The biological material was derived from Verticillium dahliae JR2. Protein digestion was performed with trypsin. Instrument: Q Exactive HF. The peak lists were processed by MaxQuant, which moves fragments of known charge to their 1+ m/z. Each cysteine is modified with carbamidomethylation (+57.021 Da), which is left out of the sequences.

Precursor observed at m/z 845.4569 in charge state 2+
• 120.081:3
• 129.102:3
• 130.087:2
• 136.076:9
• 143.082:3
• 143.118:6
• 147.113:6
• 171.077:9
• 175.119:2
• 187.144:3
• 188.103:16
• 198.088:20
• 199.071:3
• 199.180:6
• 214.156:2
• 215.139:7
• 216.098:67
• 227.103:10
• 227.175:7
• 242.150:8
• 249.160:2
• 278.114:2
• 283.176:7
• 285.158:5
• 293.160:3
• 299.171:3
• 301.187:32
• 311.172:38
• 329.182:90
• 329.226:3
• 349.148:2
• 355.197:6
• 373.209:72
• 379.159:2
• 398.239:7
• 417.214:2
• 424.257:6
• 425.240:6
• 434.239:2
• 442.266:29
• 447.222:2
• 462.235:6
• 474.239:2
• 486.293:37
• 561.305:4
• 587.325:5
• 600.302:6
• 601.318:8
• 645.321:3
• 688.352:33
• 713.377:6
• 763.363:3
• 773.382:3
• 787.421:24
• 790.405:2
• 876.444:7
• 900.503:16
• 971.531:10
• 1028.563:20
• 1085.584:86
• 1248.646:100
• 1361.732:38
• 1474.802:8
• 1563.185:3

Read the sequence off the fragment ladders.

Given a precursor m/z of 845.4569 and a charge of 2+, the neutral mass equals 1688.899 Da.

y ions, from the C-terminus, starting at water plus a proton (19.018):
y1 147.113: +128.095 = K
y3 373.209: +226.096 = a mass that would fit E + P
y4 486.293: +113.084 = L/I
y5 601.318: +115.025 = D
y6 688.352: +87.034 = S
y7 787.421: +99.069 = V
y8 900.503: +113.082 = L/I
y? 1028.563: +128.060 = a mass that would fit Q, or A + G
y? 1085.584: +57.021 = G
y? 1248.646: +163.062 = Y
y? 1361.732: +113.086 = L/I
Step from the final y ion to the whole peptide (MH+): 328.17 = a gap (residues unknown)

The b series is read from the N-terminus and starts from a proton (1.007):
b2 216.098: +215.091 = a mass that would fit N + T, or Q + S
b3 329.182: +113.084 = L/I
b4 442.266: +113.084 = L/I
b? 790.405: +348.139 = a gap (residues unknown)

Sequence with mass gaps: <215.091>LLYG<128.060>LVSDL<226.096>K. Each L may be isoleucine.

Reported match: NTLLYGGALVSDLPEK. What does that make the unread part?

215.091 Da is NT, whose residues add up to 215.091.
128.060 Da is GA, whose residues add up to 128.059.
226.096 Da is PE, whose residues add up to 226.095.
Its calculated mass is 1688.899 Da, and the precursor gives 1688.899.

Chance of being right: 99%
Identified fragments: y1 (147.113), y3 (373.209), y4 (486.293), y5 (601.318), y6 (688.352), y7 (787.421), y8 (900.503), y10 (1028.563), y11 (1085.584), y12 (1248.646), y13 (1361.732), b2 (216.098), b3 (329.182), b4 (442.266), b8 (790.405), y1-H2O (129.102), y1-NH3 (130.087), y3-H2O (355.197), b2-H2O (198.088), b2-NH3 (199.071), b3-H2O (311.172), b4-H2O (424.257), b4-NH3 (425.240), b5-H2O (587.325), b6-NH3 (645.321), b8-NH3 (773.382), a2 (188.103), a3 (301.187), int(TL-CO) (187.144), int(LL-CO) (199.180), int(TL) (215.139), int(PE) (227.103), int(LL) (227.175), int(GAL) (242.150), int(YGG) (278.114), int(GGAL) (299.171), int(YGGA) (349.148), immonium Y (136.076)